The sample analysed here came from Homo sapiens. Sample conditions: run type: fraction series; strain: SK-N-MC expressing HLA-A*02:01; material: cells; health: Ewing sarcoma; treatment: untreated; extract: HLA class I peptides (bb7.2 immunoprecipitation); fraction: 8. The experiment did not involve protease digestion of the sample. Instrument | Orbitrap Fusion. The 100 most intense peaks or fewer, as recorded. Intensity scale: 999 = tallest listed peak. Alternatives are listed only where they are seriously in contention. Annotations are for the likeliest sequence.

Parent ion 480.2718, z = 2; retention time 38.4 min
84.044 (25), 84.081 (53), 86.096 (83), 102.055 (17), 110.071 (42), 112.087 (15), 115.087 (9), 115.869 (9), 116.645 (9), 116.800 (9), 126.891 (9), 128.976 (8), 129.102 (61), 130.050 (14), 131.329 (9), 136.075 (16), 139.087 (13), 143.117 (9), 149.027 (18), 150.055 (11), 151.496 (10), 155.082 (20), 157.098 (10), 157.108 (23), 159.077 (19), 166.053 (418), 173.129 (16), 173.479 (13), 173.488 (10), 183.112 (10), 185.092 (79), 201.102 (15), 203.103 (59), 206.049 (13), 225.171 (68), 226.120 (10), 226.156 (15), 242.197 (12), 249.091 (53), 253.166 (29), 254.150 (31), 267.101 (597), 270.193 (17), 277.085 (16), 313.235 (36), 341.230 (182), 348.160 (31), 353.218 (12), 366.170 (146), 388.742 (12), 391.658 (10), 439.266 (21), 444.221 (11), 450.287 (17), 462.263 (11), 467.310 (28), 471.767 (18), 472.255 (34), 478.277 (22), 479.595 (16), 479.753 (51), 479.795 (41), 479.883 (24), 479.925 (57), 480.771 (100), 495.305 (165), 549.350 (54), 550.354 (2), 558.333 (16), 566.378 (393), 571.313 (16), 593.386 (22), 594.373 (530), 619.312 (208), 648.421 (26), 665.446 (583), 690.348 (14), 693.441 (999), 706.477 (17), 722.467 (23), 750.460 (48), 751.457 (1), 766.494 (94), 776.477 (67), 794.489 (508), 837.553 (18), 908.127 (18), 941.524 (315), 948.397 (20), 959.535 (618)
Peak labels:
y1+: 166.05
y2+: 267.10
y3+: 366.17
y6+: 619.31
y7+: 690.35
b2+: 270.19
b3+: 341.23
b5+: 495.31
b6+: 594.37
b7+: 693.44
b8+: 794.49
y1-CH4SO+: 102.06
y2-CH4SO+: 203.10
y2-H2O+: 249.09
y3-H2O+: 348.16
b2-NH3+: 253.17
b5-NH3+: 478.28
b8-H2O+: 776.48
b8-H2O++: 388.74
a2+: 242.20
a3+: 313.24
a5+: 467.31
a6+: 566.38
a7+: 665.45
a8+: 766.49
p+: 959.54
internal GV-CO: 129.10
internal PG: 155.08
internal GV: 157.10
internal APG: 226.12
internal PGV: 254.15
internal PGVV: 353.22
imm L/I: 86.10
imm R-NH3: 112.09
ID: RIAPGVVTM[Oxidation] [99%]
Mods: oxidation on M9
Molecular formula: C41H74N12O12S
Monoisotopic mass: 958.5270 Da
Share of listed intensity explained: 79%
Bond coverage: 6 of 8
Protein: Deubiquitinating protein VCPIP1 (VCPIP1, Q96JH7)
Protein positions: 1083-1091
Taxon: Homo sapiens
Measured neutral mass: 958.529 Da